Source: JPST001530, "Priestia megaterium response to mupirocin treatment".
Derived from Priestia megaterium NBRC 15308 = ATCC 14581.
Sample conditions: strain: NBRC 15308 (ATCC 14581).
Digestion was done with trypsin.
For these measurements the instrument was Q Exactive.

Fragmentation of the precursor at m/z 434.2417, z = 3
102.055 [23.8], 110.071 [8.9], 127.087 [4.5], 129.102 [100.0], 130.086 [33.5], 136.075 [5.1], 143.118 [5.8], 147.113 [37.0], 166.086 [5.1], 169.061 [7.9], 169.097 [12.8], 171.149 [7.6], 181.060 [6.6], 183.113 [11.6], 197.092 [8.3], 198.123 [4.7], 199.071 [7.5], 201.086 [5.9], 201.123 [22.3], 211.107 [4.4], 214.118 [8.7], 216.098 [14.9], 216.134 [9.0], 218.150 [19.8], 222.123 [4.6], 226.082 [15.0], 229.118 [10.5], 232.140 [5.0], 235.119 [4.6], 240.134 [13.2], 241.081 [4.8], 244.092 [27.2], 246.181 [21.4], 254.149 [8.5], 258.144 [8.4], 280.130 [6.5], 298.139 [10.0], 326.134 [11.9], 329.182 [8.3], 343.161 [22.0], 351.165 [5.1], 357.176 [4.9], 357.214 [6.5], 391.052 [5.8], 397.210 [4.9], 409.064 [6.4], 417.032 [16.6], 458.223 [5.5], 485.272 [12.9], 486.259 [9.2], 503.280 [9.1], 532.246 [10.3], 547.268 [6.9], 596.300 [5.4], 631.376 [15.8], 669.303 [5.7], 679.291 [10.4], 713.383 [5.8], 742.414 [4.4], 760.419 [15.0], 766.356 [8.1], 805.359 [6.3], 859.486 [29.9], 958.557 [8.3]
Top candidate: VNEVVEKQEVK (prob. 99%)
Monoisotopic mass: 1299.7034 Da
Intensity explained: 49%
Bond coverage: 8 of 10
From protein: Vps23 core domain protein (BG04_1044, A0A0B6AKN9)
Position in protein: 246-256
Ions assigned:
102.055 [23.8] E immonium, 110.071 [8.9] unknown, 127.087 [4.5] unknown, 129.102 [100.0] y1-18, 130.086 [33.5] y1-17, 136.075 [5.1] unknown, 143.118 [5.8] unknown, 147.113 [37.0] y1, 166.086 [5.1] unknown, 169.061 [7.9] unknown, 169.097 [12.8] unknown, 171.149 [7.6] unknown, 181.060 [6.6] unknown, 183.113 [11.6] unknown, 197.092 [8.3] b2-17, 198.123 [4.7] unknown, 199.071 [7.5] unknown, 201.086 [5.9] unknown, 201.123 [22.3] unknown, 211.107 [4.4] unknown, 214.118 [8.7] b2, 216.098 [14.9] unknown, 216.134 [9.0] unknown, 218.150 [19.8] unknown, 222.123 [4.6] unknown, 226.082 [15.0] unknown, 229.118 [10.5] unknown, 232.140 [5.0] unknown, 235.119 [4.6] unknown, 240.134 [13.2] unknown, 241.081 [4.8] unknown, 244.092 [27.2] unknown, 246.181 [21.4] y2, 254.149 [8.5] unknown, 258.144 [8.4] unknown, 280.130 [6.5] unknown, 298.139 [10.0] unknown, 326.134 [11.9] b3-17, 329.182 [8.3] unknown, 343.161 [22.0] b3, 351.165 [5.1] unknown, 357.176 [4.9] internal-QEV, 357.214 [6.5] y3-18, 391.052 [5.8] unknown, 397.210 [4.9] unknown, 409.064 [6.4] unknown, 417.032 [16.6] unknown, 458.223 [5.5] unknown, 485.272 [12.9] y4-18, 486.259 [9.2] y4-17, 503.280 [9.1] y4, 532.246 [10.3] unknown, 547.268 [6.9] unknown, 596.300 [5.4] unknown, 631.376 [15.8] y5, 669.303 [5.7] unknown, 679.291 [10.4] unknown, 713.383 [5.8] unknown, 742.414 [4.4] y6-18, 760.419 [15.0] y6, 766.356 [8.1] unknown, 805.359 [6.3] unknown, 859.486 [29.9] y7, 958.557 [8.3] y8